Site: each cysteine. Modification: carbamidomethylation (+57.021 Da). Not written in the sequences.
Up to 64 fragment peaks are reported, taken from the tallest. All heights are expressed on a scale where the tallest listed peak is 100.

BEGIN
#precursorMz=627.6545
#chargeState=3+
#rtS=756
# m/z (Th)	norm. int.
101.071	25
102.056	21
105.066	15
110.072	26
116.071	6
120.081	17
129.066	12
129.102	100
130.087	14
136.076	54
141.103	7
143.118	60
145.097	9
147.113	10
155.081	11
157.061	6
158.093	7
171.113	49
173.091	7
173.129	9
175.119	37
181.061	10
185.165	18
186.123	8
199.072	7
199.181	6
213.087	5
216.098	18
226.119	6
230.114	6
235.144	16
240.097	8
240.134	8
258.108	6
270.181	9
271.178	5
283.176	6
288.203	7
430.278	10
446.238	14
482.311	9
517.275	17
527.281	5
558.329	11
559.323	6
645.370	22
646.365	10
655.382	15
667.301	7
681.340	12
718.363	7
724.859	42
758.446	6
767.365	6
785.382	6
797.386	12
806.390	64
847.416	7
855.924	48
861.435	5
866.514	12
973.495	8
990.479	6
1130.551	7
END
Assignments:
mz,ion
101.071,imm Q
102.056,imm E
136.076,imm Y
143.118,a2
158.093,y1-NH3
171.113,b2
175.119,y1
216.098,NT internal
230.114,EQ-CO internal
240.097,EQ-H2O internal
258.108,EQ internal
270.181,b3
271.178,y2-NH3
288.203,y2
430.278,y4
446.238,b8²⁺
559.323,y5
681.340,y12²⁺
724.859,y13²⁺
797.386,b15²⁺
806.390,y14²⁺
847.416,y15-NH3²⁺
855.924,y15²⁺
861.435,y8
990.479,y9
1130.551,b10-H2O
Putative IDs:
- AVVYSNTREQSSEAALR - 0.99
Modified residues: none | Monoisotopic mass: 1879.9388 Da | Precursor mass error: +1.5 ppm | Explained intensity: 53% | Cleavages seen: 10 of 16 | Source protein: Trafficking protein particle complex subunit 10 (TRAPPC10, P48553) | Observed mass: 1879.942 Da | Order not shown by the fragments: A1-V2, N6-R8, Q10-S12

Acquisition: Source organism: Homo sapiens. Experimental condition: material: peripheral blood mononuclear cells; treatment: inflammatory stimulation plus dexamethasone; extract: nuclear proteins; method: Q Exactive LC-MS/MS. Protease for the digest: trypsin. Fragmentation method: HCD.